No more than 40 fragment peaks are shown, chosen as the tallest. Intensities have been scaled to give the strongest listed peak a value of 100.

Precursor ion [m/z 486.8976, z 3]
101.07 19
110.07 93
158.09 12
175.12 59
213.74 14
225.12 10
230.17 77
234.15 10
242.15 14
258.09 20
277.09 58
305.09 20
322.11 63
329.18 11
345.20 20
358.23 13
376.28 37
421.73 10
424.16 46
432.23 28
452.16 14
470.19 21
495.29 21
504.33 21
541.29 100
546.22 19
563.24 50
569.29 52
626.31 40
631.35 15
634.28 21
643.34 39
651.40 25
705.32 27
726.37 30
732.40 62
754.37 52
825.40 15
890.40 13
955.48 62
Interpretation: (tmt)-DSHGQAAPC(cam)MR
Match confidence: high
Alternative assignments: n/a
Modifications: a TMT 6/10/11-plex tag on the N-terminus and carbamidomethylation on C9 | Molecular formula: C55[13C]4H96N19[15N]O19S2 | Calculated mass: 1457.6707 Da | Explained intensity: 54% | Protein: Protein FAM117B (FAM117B, Q6P1L5) | Position in protein: 236-246 | Protein's organism: Homo sapiens | Observed mass: 1457.671 Da | Residues whose order the peaks leave open: P8-M10
Matched peaks:
101.07: Q immonium
110.07: H immonium
158.09: y(1)-NH3
175.12: y(1)
230.17: tag ion
345.20: b(1)
432.23: b(2)
541.29: a(3)
546.22: y(4)-NH3
563.24: y(4)
569.29: b(3)
626.31: b(4)
634.28: y(5)
705.32: y(6)
726.37: a(5)
754.37: b(5)
825.40: b(6)
890.40: y(8)

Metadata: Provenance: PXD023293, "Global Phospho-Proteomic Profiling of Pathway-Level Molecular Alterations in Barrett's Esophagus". In terms of species, the sample is from Homo sapiens. Proteins were proteolysed with trypsin. Run on Q Exactive HF-X. Charge deconvolution was applied to those fragments whose charge was readable.